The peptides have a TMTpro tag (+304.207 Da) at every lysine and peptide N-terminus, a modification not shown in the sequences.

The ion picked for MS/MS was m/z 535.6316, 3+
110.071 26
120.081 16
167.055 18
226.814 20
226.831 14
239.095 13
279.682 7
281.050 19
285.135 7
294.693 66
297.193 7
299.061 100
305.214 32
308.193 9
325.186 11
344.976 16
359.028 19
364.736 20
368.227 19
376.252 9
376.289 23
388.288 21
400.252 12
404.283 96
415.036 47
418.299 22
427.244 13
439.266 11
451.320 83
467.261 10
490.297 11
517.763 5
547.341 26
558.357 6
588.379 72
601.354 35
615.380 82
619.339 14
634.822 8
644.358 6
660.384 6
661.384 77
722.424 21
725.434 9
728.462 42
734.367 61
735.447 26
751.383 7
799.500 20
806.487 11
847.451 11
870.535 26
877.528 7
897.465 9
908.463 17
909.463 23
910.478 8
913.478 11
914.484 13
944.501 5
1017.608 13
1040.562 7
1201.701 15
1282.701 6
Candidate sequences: {"IENPIDETTLR": "99%"}
Mods: only the fixed ones; Elemental formula: C63[13C]7H118N16[15N]2O24; Precursor mass error: -0.8 ppm; Backbone bonds with an ion: 7 of 10; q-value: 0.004; Source protein: NolG efflux transporter (nolG, Q6MM46); Protein positions: 218-228; Protein's organism: Bdellovibrio bacteriovorus; Precursor neutral mass: 1603.873 Da; Order not shown by the fragments: T8-R11
Peak assignments:
110.071 26 ?
120.081 16 ?
167.055 18 ?
226.814 20 ?
226.831 14 ?
239.095 13 ?
279.682 7 ?
281.050 19 ?
285.135 7 ?
294.693 66 ?
297.193 7 ?
299.061 100 ?
305.214 32 whole tag
308.193 9 ?
325.186 11 ?
344.976 16 ?
359.028 19 ?
364.736 20 ?
368.227 19 ?
376.252 9 ?
376.289 23 ?
388.288 21 ?
400.252 12 ?
404.283 96 ?
415.036 47 ?
418.299 22 b1
427.244 13 ?
439.266 11 ?
451.320 83 ?
467.261 10 ?
490.297 11 y4
517.763 5 ?
547.341 26 b2
558.357 6 ?
588.379 72 ?
601.354 35 ?
615.380 82 ?
619.339 14 y5
634.822 8 ?
644.358 6 b3-NH3
660.384 6 ?
661.384 77 b3
722.424 21 ?
725.434 9 ?
728.462 42 ?
734.367 61 y6
735.447 26 ?
751.383 7 ?
799.500 20 ?
806.487 11 ?
847.451 11 y7
870.535 26 ?
877.528 7 ?
897.465 9 ?
908.463 17 ?
909.463 23 ?
910.478 8 ?
913.478 11 ?
914.484 13 ?
944.501 5 y8
1017.608 13 ?
1040.562 7 ?
1201.701 15 ?
1282.701 6 ?
Apparently also in the isolation window: VPGGLAAFHK, 3+, precursor 535.66. Ions: y1 451.320, b3 558.357, y2 588.379, b4 615.380, b5 728.462, y3 735.447, b6 799.500, y4 806.487, b7 870.535, b8 1017.608, y9 1201.701

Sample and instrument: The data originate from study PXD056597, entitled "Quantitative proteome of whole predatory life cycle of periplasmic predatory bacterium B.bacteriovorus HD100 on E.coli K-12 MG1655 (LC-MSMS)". The specimen is from Bdellovibrio bacteriovorus HD100. Digestion of the proteins employed trypsin. The mass spectrometer used for acquisition was Orbitrap Fusion Lumos.